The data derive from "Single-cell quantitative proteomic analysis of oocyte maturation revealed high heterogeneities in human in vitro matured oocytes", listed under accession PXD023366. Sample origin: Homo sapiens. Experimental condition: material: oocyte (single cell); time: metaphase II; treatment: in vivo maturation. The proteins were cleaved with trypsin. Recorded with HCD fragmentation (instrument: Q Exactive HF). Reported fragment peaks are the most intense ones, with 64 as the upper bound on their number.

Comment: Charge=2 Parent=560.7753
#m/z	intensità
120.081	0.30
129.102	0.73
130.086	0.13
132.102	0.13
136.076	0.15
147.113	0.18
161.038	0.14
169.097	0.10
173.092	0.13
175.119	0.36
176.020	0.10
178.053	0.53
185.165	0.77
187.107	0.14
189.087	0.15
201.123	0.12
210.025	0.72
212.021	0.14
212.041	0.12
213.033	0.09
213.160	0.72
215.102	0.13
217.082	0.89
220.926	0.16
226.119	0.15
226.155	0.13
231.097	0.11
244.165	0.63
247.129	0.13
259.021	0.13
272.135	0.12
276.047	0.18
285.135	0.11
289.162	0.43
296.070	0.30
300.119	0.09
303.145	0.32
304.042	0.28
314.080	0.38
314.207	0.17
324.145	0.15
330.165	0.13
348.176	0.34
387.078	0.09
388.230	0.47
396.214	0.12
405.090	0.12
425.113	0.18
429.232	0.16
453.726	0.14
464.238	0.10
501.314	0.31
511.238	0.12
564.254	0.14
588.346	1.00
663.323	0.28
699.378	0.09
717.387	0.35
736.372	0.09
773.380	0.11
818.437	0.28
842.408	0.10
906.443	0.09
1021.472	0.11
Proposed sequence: VDDKVNFHF, 90%
Monoisotopic mass: 1119.5349 Da
Explained intensity: 13%
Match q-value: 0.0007
From protein: Ubiquitin carboxyl-terminal hydrolase isozyme L1 (UCHL1, P09936)
Species: Homo sapiens
Measured neutral mass: 1119.536 Da
Residues whose order the peaks leave open: N6-F7, H8-F9
Fragment assignments: 120.081 (imm. F) | 187.107 (a(2)) | 215.102 (b(2)) | 285.135 (y(2)-H2O) | 303.145 (y(2)) | 396.214 (y(6)(2+)) | 453.726 (y(7)(2+)) | 511.238 (y(8)(2+)) | 564.254 (y(4)) | 663.323 (y(5)) | 906.443 (y(7)) | 1021.472 (y(8))